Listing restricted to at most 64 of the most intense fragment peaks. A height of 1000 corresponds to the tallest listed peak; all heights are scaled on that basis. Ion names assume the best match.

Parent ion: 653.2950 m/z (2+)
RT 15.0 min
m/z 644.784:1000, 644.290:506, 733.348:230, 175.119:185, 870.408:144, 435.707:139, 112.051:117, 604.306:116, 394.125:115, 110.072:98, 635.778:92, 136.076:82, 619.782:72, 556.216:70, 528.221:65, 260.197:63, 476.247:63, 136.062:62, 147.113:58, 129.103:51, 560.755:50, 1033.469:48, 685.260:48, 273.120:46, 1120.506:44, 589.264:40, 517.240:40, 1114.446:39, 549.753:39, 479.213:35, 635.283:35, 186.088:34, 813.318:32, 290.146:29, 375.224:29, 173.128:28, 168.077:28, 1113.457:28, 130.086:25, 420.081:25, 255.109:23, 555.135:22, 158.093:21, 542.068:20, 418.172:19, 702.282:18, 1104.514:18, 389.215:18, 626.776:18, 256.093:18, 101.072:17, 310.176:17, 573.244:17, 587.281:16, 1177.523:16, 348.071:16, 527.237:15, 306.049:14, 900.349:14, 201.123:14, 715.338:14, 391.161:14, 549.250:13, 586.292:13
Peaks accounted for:
101.072 → a1
110.072 → imm H
136.076 → imm Y
158.093 → a2
168.077 → b2-H2O
175.119 → y1
186.088 → b2
255.109 → b3-H2O
256.093 → b3-NH3
273.120 → b3
290.146 → y2
389.215 → y3
418.172 → b4-H2O
435.707 → y7^2+
476.247 → y4
517.240 → y8^2+
556.216 → b5-NH3
560.755 → y9^2+
573.244 → b5
586.292 → y5-H2O
587.281 → y5-NH3
589.264 → y10^2+
604.306 → y5
644.290 → precursor-H2O^2+
644.784 → precursor-NH3^2+
685.260 → b6-NH3
702.282 → b6
715.338 → y6-H2O
733.348 → y6
813.318 → b7-NH3
870.408 → y7
900.349 → b8-NH3
1033.469 → y8
1113.457 → b10-H2O
1114.446 → b10-NH3
1120.506 → y9
1177.523 → y10
Peptide call: QGSYHEQSVDR (confidence 0.99)
Modifications: none
Molecular formula: C53H80N18O21
Calculated monoisotopic mass: 1304.5745 Da
Mass error: +0.7 ppm
Explained intensity: 75%
From protein: Filaggrin (FLG, P20930)
Organism: Homo sapiens
Precursor neutral mass: 1304.575 Da
Residues whose order the peaks leave open: none

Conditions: The sample analysed here came from Homo sapiens. Saliva proteomes were collected with cotton swabs from healthy donors at waking and after breakfast and tooth brushing. Single-run and basic reversed-phase fractionated measurements quantify human and bacterial proteins. The design supports comparing the waking state with the post-prandial state. Experimental condition: material: saliva; clinical group: healthy; fraction: 1. Digestion of the proteins employed trypsin. Fragmentation was done with HCD.